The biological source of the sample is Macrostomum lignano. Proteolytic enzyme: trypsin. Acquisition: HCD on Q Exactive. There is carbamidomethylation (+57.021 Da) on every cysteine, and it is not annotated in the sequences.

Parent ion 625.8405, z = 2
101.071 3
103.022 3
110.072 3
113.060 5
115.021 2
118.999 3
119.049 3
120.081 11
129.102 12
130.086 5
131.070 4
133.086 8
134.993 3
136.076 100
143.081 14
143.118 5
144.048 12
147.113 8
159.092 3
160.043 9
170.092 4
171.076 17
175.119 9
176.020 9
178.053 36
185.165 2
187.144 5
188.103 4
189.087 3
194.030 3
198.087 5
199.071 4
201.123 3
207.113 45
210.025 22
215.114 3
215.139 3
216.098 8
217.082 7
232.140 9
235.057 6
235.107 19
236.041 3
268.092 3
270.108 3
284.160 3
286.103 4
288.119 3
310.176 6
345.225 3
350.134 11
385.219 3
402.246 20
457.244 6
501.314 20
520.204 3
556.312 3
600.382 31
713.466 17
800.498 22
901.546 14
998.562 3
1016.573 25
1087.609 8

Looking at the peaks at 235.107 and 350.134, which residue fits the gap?
Peak-to-peak difference 115.027; matches aspartate (D), residue mass 115.027.

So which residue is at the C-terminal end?
Residue: arginine (R).

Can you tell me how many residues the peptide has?
12 residues long.

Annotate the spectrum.
y1 +R at 175.119, y2 +G at 232.140, y3 +I at 345.225, y4 +G at 402.246, y5 +V at 501.314, y6 +V at 600.382, y7 +I at 713.466, y8 +S at 800.498, y9 +T at 901.546, y10 +D at 1016.573, y11 +A at 1087.609, b2 +YA at 235.107, b3 +D at 350.134, y2-NH3 at 215.114, y4-NH3 at 385.219, y10-H2O at 998.562, b5-H2O at 520.204, a2 at 207.113, int(TS-H2O) at 171.076, int(TS) at 189.087, int(DT-H2O) at 199.071, int(SI) at 201.123, int(DT) at 217.082, int(ADT-H2O) at 270.108, int(ADT) at 288.119, immonium Y at 136.076

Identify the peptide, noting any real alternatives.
{"YADTSIVVGIGR": "99%"}